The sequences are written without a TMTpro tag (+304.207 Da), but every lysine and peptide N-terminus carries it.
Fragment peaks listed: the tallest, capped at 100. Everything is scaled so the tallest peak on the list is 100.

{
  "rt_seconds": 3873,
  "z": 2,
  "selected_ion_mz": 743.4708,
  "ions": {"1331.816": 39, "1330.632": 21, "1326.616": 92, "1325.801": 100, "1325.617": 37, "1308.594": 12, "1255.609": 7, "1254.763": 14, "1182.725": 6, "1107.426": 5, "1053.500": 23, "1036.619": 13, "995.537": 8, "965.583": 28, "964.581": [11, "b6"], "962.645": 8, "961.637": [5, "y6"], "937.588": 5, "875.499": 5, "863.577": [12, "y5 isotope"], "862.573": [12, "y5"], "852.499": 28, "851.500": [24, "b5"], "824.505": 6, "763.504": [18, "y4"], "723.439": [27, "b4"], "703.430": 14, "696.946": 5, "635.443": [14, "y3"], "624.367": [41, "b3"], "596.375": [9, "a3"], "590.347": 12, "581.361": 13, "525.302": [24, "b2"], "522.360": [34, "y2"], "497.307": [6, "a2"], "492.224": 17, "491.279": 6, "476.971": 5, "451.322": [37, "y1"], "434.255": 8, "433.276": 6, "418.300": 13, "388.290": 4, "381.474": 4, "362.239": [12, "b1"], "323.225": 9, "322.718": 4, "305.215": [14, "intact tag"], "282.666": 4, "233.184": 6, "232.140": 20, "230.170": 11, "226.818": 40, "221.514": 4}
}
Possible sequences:
1. GYVVQIAK - firm
Modified residues: only the fixed ones; Precursor mass error: +3.9 ppm; Bond coverage: 7 of 7; Protein: J domain-containing protein (Bd3790, Q6MGX9); Residues: 178-185; Protein's organism: Bdellovibrio bacteriovorus; Order not shown by the fragments: none
Looks chimeric with: EGVLYEMEGR, charge 2, m/z 743.88; its peaks: y2 = 232.140 | b2 = 491.279 | y4 = 492.224 | b3 = 590.347 | b4 = 703.430 | b6 = 995.537

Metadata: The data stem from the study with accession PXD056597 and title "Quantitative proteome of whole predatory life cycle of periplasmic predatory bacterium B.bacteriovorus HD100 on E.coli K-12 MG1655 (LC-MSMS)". Derived from Bdellovibrio bacteriovorus HD100. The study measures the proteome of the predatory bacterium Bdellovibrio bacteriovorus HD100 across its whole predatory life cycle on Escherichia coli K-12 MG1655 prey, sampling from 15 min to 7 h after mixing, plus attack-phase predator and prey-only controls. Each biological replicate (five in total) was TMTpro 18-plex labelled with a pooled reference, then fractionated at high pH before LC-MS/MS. Sample details: strain: HD100 and K-12 MG1655; material: cell pellet; genotype: wild type; medium: Ca/HEPES buffer. The proteins underwent trypsin digestion. For these measurements the instrument was Orbitrap Fusion Lumos.